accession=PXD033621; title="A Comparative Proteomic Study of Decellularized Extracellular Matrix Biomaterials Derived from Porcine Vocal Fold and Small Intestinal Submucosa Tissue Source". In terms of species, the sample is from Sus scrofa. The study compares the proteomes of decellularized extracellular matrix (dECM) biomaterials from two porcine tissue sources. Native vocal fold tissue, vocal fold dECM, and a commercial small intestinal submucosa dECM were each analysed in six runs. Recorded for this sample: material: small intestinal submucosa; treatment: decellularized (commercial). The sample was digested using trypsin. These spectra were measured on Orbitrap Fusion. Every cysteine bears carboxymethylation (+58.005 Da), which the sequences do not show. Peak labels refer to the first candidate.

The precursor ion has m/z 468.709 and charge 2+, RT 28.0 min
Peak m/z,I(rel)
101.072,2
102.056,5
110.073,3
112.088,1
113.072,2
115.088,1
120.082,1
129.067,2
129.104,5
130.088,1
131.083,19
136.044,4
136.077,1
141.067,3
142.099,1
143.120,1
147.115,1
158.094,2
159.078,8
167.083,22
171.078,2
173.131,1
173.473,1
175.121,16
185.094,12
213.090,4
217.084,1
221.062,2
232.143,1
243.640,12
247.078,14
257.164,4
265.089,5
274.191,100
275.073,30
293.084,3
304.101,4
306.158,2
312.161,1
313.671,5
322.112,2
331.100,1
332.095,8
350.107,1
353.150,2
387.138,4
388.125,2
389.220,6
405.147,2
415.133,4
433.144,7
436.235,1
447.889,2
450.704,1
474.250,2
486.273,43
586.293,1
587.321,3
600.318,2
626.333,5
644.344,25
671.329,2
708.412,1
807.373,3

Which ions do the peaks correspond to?
175.121 y1 +R, 274.191 y2 +V, 389.220 y3 +D, 486.273 y4 +P, 243.640 y4++, 587.321 y5 +T, 644.344 y6 +G, 807.373 y7 +M(diox), 293.084 b2 +EM(diox), 350.107 b3 +G, 158.094 y1-NH3, 257.164 y2-NH3, 626.333 y6-H2O, 313.671 y6-H2O++, 275.073 b2-H2O, 332.095 b3-H2O, 433.144 b4-H2O, 102.056 a1, 265.089 a2, 322.112 a3, 131.083 internal-GT-CO, 141.067 internal-GT-H2O, 159.078 internal-GT, 185.094 internal-PD-CO, 213.090 internal-PD, 221.062 internal-M(diox)G, 312.161 internal-PDV, 112.088 R-NH3 immonium

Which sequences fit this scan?
EM(diox)GTPDVR
Confidence in the match: highly likely, 90%
Lower-ranked matches: none